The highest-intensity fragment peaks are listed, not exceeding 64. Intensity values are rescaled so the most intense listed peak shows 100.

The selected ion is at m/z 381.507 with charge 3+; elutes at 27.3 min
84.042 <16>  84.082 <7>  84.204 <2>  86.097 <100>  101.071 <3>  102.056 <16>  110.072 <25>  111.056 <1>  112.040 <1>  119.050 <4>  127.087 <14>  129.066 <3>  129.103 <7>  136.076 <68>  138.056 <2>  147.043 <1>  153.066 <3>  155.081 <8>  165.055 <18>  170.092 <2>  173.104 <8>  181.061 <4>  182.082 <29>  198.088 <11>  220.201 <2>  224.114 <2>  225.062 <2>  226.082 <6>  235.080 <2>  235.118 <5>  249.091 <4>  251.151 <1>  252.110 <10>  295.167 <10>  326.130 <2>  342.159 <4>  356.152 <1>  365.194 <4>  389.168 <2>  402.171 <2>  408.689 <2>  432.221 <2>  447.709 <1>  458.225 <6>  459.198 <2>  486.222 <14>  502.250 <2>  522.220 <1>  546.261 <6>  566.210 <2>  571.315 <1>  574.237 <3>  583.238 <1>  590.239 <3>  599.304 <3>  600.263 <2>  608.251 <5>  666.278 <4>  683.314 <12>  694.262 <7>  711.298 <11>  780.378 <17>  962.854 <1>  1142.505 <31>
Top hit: M(ox)TNPHNHLY, firm, 99%
Modifications: oxidation on M1
Molecular formula: C49H71N15O15S
Theoretical neutral mass: 1141.4975 Da
Backbone bonds with an ion: 7 of 8
From protein: ER membrane protein complex subunit 2 (EMC2, Q15006)
Residues: 183-191
Taxon: Homo sapiens
Neutral mass: 1141.499 Da
Order not shown by the fragments: M1-T2
Peak annotations: 86.097 (imm(L/I)); 136.076 (imm(Y)); 1142.505 (parent); 182.082 (y1); 110.072 (imm(H)); 780.378 (y6); 486.222 (internal-PHNH); 683.314 (y5); 711.298 (b6); 252.110 (internal-HN); 295.167 (y2); 694.262 (b6-NH3); 546.261 (y4); 235.118 (internal-PH); 365.194 (internal-NHL); 249.091 (b2); 599.304 (internal-PHNHL); 389.168 (internal-HNH); 502.250 (internal-HNHL); 224.114 (internal-HN-CO); 432.221 (y3); 356.152 (b6^2); 251.151 (internal-HL); 447.709 (y7^2)

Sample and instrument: The sample material stems from Homo sapiens. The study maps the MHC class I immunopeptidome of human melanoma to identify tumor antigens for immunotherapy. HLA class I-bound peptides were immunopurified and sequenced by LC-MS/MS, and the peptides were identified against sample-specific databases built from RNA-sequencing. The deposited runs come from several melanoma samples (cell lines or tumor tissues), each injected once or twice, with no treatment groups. The sample: extract: MHC class I immunoprecipitated peptides. The peptides went into the measurement without being digested by a protease. Recorded on orbitrap.